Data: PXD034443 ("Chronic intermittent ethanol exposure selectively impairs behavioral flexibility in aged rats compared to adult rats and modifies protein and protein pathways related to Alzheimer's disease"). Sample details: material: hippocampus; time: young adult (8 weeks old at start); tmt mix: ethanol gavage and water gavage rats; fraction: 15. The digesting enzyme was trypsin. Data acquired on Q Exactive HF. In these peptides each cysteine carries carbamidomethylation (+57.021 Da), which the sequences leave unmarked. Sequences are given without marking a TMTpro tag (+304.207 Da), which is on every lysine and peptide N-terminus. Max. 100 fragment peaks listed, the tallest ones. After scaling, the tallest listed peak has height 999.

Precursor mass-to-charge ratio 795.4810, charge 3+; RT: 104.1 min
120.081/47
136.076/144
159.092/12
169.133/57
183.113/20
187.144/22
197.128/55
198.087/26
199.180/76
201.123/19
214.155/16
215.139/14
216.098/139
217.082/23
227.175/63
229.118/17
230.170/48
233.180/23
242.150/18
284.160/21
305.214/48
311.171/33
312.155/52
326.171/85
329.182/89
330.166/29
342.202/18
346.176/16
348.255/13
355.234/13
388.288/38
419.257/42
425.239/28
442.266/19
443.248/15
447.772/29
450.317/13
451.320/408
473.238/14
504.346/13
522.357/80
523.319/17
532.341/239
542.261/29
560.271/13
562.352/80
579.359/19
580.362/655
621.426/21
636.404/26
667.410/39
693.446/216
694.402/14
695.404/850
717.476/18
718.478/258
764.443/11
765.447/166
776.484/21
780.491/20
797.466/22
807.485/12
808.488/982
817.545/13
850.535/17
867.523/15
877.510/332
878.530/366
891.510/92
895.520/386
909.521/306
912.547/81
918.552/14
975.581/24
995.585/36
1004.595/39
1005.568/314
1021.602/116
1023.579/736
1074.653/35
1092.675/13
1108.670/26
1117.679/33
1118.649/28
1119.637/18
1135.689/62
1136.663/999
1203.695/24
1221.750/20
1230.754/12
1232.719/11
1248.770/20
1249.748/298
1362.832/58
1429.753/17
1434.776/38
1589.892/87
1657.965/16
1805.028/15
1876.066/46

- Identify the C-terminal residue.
  The residue is lysine (K).

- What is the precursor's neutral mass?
  2383.421 Da, from (m/z − 1.00728) × 3.

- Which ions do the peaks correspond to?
  136.08 is imm. Y | 183.11 is internal LS-H2O | 187.14 is internal TL-CO | 197.13 is internal TL-H2O | 198.09 is internal SQ-H2O | 199.18 is internal LI-CO | 201.12 is internal LS | 214.16 is internal QL-CO | 215.14 is internal TL | 216.10 is internal SQ | 217.08 is internal DT | 227.18 is internal LI | 229.12 is internal LD | 242.15 is internal QL | 305.21 is tag ion | 311.17 is internal LSQ-H2O | 312.16 is internal LDT-H2O | 329.18 is internal LSQ | 330.17 is internal LDT | 342.20 is internal ILD | 355.23 is internal QLI | 419.26 is b_1 | 442.27 is internal LSQL | 443.25 is internal ILDT | 451.32 is y_1 | 504.35 is a_2 | 532.34 is b_2 | 562.35 is y_2-H2O | 580.36 is y_2 | 667.41 is a_3 | 693.45 is y_3 | 695.40 is b_3 | 776.48 is y_4-H2O | 780.49 is a_4 | 808.49 is b_4 | 867.52 is a_5 | 877.51 is b_5-H2O | 891.51 is y_5-H2O | 895.52 is b_5 | 909.52 is y_5 | 995.59 is a_6 | 1004.60 is y_6-H2O | 1005.57 is b_6-H2O | 1023.58 is b_6 | 1108.67 is a_7 | 1117.68 is y_7-H2O | 1118.65 is b_7-H2O | 1119.64 is b_7-NH3 | 1135.69 is y_7 | 1136.66 is b_7 | 1221.75 is a_8 | 1230.75 is y_8-H2O | 1232.72 is b_8-NH3 | 1248.77 is y_8 | 1249.75 is b_8 | 1362.83 is b_9

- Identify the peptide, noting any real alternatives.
  NLYLSQLIILDTLEK 99%

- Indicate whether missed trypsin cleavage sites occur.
  No missed cleavages.

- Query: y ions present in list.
  y1, y2, y3, y5, y7 and y8.

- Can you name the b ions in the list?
  b1, b2, b3, b4, b5, b6, b7, b8 and b9.

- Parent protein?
  Neurofibromin (Nf1, P97526), residues 78 to 92.